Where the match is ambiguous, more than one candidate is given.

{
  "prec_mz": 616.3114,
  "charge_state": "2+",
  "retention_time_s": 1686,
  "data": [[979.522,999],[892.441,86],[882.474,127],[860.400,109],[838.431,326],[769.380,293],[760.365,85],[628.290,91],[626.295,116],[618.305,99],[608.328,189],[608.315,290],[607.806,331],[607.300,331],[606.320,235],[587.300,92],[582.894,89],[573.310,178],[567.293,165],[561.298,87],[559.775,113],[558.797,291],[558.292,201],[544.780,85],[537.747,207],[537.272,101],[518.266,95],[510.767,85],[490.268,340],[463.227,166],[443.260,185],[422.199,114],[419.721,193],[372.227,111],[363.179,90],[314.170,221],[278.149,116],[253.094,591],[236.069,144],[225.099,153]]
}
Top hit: DHPIYYAGPAK [very strong, 99%]
Elemental formula: C58H82N14O16
Theoretical neutral mass: 1230.6033 Da
Mass error: +4.0 ppm
Intensity explained: 57%
Backbone bonds with an ion: 7 of 10
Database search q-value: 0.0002
Order not fixed by the main ion series: G8-K11
Peak labels: 372.23: y4; 443.26: y5; 606.32: y6; 769.38: y7; 882.47: y8; 979.52: y9; 490.27: y9(2+); 558.80: y10(2+); 253.09: b2; 463.23: b4; 626.30: b5; 860.40: b7; 225.10: a2; 607.30: precursor-18(2+); 607.81: precursor-17(2+); 537.27: internal-PIYY

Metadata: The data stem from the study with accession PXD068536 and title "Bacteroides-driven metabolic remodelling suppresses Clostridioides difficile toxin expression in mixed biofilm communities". In terms of species, the sample is from Phocaeicola dorei CL02T00C15. Sample details: strain: CL02T00C15; medium: SAB+ broth. enzyme=trypsin. Run on timsTOF Pro.